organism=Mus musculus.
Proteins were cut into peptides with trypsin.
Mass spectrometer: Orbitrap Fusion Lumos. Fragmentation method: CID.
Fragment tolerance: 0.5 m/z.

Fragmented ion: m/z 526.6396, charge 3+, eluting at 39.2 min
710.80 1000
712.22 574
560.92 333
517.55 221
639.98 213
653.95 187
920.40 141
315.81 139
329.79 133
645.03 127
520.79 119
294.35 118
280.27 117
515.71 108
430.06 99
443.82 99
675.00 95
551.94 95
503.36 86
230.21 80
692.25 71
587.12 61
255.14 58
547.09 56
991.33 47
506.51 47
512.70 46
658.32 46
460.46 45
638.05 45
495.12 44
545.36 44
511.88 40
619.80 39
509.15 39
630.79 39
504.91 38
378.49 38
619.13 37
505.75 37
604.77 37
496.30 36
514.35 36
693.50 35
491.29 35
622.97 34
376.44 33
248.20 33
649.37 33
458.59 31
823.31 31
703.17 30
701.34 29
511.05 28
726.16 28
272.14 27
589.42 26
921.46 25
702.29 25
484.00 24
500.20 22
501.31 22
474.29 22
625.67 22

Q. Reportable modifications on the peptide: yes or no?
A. Yes. Modification(s): a TMT 6/10/11-plex tag on the N-terminus and a TMT 6/10/11-plex tag on K1.

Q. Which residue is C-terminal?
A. Arginine, written R.

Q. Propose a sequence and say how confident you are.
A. [TMT6plex]-K[TMT6plex]APMFSWPR
Confidence in the match: 0.99

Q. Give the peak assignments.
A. 272.14 [y2] | 294.35 [b1++] | 329.79 [b2++] | 443.82 [b4++] | 517.55 [b5++] | 520.79 [precursor-H2O+++] | 551.94 [b6-H2O++] | 560.92 [b6++] | 645.03 [b7-H2O++] | 653.95 [b7++] | 658.32 [b2] | 692.25 [y5] | 823.31 [y6] | 920.40 [y7] | 921.46 [y7 isotope] | 991.33 [y8]

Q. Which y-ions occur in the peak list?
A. y2, y5, y6, y7 and y8.

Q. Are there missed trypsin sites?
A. 1 missed, following K1.

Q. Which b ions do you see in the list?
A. b1, b2, b4, b5, b6 and b7.